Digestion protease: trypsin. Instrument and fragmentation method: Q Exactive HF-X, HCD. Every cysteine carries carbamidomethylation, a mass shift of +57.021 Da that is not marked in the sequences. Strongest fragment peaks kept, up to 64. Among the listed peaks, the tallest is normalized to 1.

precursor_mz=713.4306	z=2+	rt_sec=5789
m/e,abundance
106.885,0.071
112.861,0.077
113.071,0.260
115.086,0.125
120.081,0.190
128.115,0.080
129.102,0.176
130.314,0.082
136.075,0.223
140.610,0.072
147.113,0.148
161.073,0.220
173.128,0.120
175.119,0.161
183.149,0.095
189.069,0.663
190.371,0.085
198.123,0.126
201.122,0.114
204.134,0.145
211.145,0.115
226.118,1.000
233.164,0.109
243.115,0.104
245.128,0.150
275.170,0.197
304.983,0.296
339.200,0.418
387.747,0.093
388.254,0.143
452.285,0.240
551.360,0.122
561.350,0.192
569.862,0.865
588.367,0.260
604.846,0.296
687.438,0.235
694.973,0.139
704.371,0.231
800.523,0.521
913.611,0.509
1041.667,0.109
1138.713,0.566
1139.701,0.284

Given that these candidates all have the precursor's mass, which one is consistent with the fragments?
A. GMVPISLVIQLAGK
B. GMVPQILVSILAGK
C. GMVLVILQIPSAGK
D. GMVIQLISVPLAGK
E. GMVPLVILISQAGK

It is B, GMVPQILVSILAGK. The b and y ions that match come to 8 for A, 12 for B, 6 for C, 7 for D and 7 for E.

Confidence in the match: 99%
Peak annotations:
* 129.102 = y1-H2O
* 147.113 = y1
* 161.073 = a2
* 173.128 = int. SI-CO
* 189.069 = b2
* 198.123 = int. PQ-CO
* 201.122 = int. SI
* 204.134 = y2
* 226.118 = int. PQ
* 275.170 = y3
* 339.200 = int. PQI
* 388.254 = y4
* 452.285 = int. PQIL
* 561.350 = y11-NH3++
* 569.862 = y11++
* 588.367 = y6
* 687.438 = y7
* 800.523 = y8
* 913.611 = y9
* 1041.667 = y10
* 1138.713 = y11